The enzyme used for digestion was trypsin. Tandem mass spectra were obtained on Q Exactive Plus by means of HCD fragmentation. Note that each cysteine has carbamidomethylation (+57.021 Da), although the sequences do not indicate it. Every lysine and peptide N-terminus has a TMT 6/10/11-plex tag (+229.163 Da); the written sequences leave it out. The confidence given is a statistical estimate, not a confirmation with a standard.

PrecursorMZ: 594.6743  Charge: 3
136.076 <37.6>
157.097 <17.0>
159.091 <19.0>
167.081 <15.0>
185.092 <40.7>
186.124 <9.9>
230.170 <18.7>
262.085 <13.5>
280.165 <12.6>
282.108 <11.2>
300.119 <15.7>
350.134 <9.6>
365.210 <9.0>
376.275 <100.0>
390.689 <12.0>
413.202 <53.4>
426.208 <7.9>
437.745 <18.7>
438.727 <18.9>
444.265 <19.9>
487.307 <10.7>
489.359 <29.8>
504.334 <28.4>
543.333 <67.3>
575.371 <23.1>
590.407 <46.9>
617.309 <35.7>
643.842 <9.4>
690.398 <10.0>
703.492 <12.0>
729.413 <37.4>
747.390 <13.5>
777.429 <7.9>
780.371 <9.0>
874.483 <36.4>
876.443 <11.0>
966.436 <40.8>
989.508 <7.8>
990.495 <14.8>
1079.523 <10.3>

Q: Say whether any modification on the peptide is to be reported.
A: No, there is none to report.

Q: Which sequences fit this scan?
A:
1. SDGQYADLLTIK	99%

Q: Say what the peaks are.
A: 376.275 -> y1, 590.407 -> y3, 966.436 -> b7, 136.076 -> Y immonium, 617.309 -> b4, 489.359 -> y2, 230.170 -> tag ion, 703.492 -> y4, 1079.523 -> b8, 350.134 -> internal YAD, 780.371 -> b5
Apparently also in the isolation window: DVVWM[+15.9949]NVPSIDPSDAQK/4 at m/z 594.57, with 444.265 -> b2, 504.334 -> y2, 543.333 -> b3, 575.371 -> y3, 690.398 -> y4, 729.413 -> b4, 777.429 -> y5, 874.483 -> y6, 876.443 -> b5, 989.508 -> y7, 990.495 -> b6